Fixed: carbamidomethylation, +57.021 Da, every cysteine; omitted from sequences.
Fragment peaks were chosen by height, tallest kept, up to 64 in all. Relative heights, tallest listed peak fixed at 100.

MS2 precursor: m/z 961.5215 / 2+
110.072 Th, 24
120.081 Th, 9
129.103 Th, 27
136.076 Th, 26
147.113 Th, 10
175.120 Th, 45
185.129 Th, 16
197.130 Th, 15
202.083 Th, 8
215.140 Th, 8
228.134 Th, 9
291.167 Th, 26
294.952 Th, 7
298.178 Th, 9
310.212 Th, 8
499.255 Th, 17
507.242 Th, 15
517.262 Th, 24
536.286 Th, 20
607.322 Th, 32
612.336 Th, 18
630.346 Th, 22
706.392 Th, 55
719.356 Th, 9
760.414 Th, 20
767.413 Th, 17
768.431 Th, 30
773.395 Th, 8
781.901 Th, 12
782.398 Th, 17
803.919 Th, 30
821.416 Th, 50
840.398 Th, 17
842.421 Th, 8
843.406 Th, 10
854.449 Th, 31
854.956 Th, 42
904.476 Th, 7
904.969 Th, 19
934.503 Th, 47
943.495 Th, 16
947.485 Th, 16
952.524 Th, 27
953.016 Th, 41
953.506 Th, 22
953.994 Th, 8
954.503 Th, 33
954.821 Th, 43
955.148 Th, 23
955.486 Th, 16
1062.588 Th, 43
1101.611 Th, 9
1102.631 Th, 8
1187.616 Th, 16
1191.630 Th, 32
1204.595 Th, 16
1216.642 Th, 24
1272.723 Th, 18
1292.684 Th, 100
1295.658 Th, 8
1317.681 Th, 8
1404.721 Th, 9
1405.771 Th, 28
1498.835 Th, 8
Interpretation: LTTSNITEKIDVAFVDR
Match probability: 0.99
Mods: none
Mass error: +6.7 ppm
Matched intensity: 62%
Protein: Pachytene checkpoint protein 2 homolog (TRIP13, Q15645)
Position in protein: 296-312
Protein's organism: Homo sapiens
Precursor neutral mass: 1921.028 Da
Order not fixed by the main ion series: V15-D16
Matched peaks: 120.081 = F immonium | 175.120 = y1 | 197.130 = b2-H2O | 202.083 = internal SN | 215.140 = b2 | 228.134 = internal NI | 298.178 = b3-H2O | 499.255 = b5-H2O | 517.262 = b5 | 536.286 = y4 | 607.322 = y5 | 612.336 = b6-H2O | 630.346 = b6 | 706.392 = y6 | 760.414 = y13++ | 767.413 = b14++ | 803.919 = y14++ | 821.416 = y7 | 842.421 = b8-H2O | 843.406 = b8-NH3 | 854.449 = y15++ | 854.956 = y15++ M+1 | 904.969 = y16++ | 934.503 = y8 | 952.524 = precursor-H2O++ | 953.016 = precursor-NH3++ | 1062.588 = y9 | 1101.611 = b10 | 1191.630 = y10 | 1216.642 = b11 | 1292.684 = y11 | 1405.771 = y12

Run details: The sample was obtained from Homo sapiens. Fragmented by HCD.